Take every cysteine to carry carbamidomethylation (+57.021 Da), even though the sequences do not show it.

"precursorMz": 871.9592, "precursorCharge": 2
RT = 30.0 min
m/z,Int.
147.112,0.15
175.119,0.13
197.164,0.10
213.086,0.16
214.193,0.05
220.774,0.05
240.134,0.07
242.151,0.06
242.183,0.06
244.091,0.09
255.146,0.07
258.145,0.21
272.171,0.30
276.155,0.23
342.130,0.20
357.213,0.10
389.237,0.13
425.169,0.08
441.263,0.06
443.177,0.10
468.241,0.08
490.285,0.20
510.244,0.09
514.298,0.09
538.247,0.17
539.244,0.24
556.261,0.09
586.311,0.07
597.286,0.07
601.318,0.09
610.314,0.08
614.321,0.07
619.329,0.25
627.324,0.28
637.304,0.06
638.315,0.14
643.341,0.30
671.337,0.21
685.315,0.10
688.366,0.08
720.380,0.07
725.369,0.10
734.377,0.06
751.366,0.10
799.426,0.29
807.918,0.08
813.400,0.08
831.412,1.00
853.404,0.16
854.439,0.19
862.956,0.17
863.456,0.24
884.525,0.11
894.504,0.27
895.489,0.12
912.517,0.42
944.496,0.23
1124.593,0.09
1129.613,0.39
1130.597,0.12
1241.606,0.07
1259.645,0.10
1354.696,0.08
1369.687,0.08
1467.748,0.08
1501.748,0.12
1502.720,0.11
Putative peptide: KIDQEGKIPDETLEK
Certainty: 0.99
Modifications: none | Chemical formula: C75H127N19O28 | Bond coverage: 12 of 14 | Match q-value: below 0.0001 | Observed mass: 1741.904 Da
Interpreted peaks:
mz,ion
147.112,y1+
213.086,int PD
214.193,a2+
242.183,b2+
244.091,int DQ
258.145,y2-H2O+
276.155,y2+
342.130,int PDE
357.213,b3+
389.237,y3+
443.177,int PDET
468.241,b4-NH3+
490.285,y4+
556.261,int PDETL
597.286,b5-NH3+
601.318,y5-H2O+
614.321,b5+
619.329,y5+
627.324,b11++
643.341,a6+
671.337,b6+
725.369,b13-H2O++
734.377,b13++
751.366,y13++
799.426,b7+
807.918,y14++
813.400,y7-H2O+
831.412,y7+
862.956,parent-H2O++
863.456,parent-NH3++
884.525,a8+
894.504,b8-H2O+
895.489,b8-NH3+
912.517,b8+
944.496,y8+
1124.593,b10+
1129.613,y10+
1241.606,y11-NH3+
1354.696,b12+
1369.687,y12-NH3+
1467.748,b13+
1501.748,y13+

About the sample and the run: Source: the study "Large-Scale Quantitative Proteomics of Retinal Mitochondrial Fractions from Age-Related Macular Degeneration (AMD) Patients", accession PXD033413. The analysed material came from Homo sapiens. Conditions of this sample: material: retinal pigment epithelium, organelle-enriched fraction; clinical group: early AMD (Minnesota Grading System stage 2). The protease here was trypsin. Instrument for these spectra: Orbitrap Fusion Lumos.